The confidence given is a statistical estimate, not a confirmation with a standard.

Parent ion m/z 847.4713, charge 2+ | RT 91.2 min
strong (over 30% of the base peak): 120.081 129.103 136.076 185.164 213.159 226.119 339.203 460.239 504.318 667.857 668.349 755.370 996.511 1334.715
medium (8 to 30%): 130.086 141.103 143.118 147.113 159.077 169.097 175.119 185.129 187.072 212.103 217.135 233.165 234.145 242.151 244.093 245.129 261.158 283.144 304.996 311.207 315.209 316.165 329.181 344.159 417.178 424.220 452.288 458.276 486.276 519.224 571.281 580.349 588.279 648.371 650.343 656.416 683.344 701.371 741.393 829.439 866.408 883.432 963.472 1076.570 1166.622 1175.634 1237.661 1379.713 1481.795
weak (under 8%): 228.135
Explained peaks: 147.11 is y1+ +K, 261.16 is y2+ +N, 424.22 is y3+ +Y, 571.28 is y4+ +F, 668.35 is y5+ +P, 755.37 is y6+ +S, 883.43 is y7+ +Q, 996.51 is y8+ +L, 1166.62 is y10+ +GI, 1237.66 is y11+ +A, 1334.72 is y12+ +P, 667.86 is y12++, 1481.80 is y13+ +F, 741.39 is y13++, 213.16 is b2+ +IV, 129.10 is y1-H2O+, 130.09 is y1-NH3+, 866.41 is y7-NH3+, 185.16 is a2+, 141.10 is int(PA-CO), 169.10 is int(PA), 217.14 is int(FP-CO), 226.12 is int(PAG), 242.15 is int(LQ), 245.13 is int(FP), 316.17 is int(FPA), 329.18 is int(LQS), 339.20 is int(PAGI), 452.29 is int(PAGIL), 580.35 is int(PAGILQ), 120.08 is imm. F, 136.08 is imm. Y
Likeliest peptide: IVFPAGILQSPFYNK
Estimated confidence: almost certain
Chemical formula: C83H124N18O20
Calculated monoisotopic mass: 1692.9239 Da
Error: +2.4 ppm
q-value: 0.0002

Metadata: Enzyme: trypsin. Run on Q Exactive HF-X, fragmented with HCD.